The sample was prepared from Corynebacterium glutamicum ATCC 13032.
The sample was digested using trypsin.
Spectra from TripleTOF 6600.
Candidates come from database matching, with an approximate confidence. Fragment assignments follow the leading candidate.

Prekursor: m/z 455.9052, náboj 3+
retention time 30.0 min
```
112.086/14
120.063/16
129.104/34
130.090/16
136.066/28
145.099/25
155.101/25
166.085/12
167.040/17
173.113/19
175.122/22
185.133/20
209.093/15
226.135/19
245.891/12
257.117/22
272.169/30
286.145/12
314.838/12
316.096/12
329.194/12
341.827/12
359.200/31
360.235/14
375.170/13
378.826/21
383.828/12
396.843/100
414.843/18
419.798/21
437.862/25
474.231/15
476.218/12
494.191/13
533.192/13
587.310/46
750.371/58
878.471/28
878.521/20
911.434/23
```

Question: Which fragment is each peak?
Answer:
272.169	y2 +PR
359.200	y3 +S
474.231	y4 +D
587.310	y5 +L
750.371	y6 +Y
878.471	y7 +K
112.086	immonium R-17

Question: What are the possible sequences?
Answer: LSTADKYLDSPR, high, 99%

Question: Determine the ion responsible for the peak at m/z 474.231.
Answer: The identity of the m/z 474.231 peak is y4: the last 4 residues (DSPR), charge 1+.